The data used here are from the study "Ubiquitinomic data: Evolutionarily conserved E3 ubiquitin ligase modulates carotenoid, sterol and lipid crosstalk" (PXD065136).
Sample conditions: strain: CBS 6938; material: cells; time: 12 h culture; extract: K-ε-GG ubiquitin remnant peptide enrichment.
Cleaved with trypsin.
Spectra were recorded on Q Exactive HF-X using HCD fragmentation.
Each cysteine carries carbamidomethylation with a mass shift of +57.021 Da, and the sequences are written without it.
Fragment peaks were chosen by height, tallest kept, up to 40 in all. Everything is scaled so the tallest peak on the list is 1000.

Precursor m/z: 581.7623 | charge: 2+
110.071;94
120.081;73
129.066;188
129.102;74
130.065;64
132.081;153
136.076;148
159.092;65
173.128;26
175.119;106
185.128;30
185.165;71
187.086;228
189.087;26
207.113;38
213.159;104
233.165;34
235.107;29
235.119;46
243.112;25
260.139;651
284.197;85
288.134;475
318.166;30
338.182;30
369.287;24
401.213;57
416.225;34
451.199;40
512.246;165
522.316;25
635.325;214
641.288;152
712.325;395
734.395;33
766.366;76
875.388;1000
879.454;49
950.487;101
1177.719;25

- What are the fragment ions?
    175.119 y1 +R
  338.182 y2 +Y
  512.246 y4 +SS
  641.288 y5 +E
  712.325 y6 +A
  875.388 y7 +Y
  288.134 b2 +TW
  451.199 b3 +Y
  260.139 a2
  207.113 int YA-CO
  235.107 int YA
  136.076 Y immonium
  159.092 W immonium

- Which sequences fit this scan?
  TWYAESSYR [0.99]